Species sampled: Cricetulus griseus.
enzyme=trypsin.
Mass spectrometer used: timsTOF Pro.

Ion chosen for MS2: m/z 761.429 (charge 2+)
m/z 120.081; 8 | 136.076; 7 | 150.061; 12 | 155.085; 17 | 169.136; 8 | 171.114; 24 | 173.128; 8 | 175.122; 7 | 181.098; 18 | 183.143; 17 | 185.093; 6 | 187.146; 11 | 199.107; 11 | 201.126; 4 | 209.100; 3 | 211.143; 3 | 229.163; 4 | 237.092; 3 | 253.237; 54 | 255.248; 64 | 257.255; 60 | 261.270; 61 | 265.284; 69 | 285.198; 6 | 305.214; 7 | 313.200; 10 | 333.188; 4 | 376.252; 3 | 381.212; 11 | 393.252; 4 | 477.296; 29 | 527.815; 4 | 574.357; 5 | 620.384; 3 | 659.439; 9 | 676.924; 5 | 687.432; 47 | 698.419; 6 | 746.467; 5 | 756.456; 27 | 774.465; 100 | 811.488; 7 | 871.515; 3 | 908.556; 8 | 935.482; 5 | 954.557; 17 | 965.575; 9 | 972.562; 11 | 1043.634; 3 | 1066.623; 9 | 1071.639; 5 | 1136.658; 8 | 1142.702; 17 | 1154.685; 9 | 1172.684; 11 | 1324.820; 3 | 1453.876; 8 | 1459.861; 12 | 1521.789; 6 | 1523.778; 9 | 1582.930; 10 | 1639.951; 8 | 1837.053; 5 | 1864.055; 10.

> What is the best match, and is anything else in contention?
(tmtpro)-ATPLSPTVTLSM
Probability: 0.99

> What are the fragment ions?
150.061: y1, 237.092: y2, 376.252: b1, 477.296: b2, 574.357: b3, 687.432: b4, 774.465: b5, 871.515: b6, 972.562: b7, 1071.639: b8, 1172.684: b9, 756.456: b5-H2O, 954.557: b7-H2O, 1154.685: b9-H2O, 659.439: a4, 305.214: whole tag

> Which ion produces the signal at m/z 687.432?
mz=687.432; ion=b4; description=the first 4 residues (ATPL), charge 1+

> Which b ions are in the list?
b1, b2, b3, b4, b5, b6, b7, b8 and b9.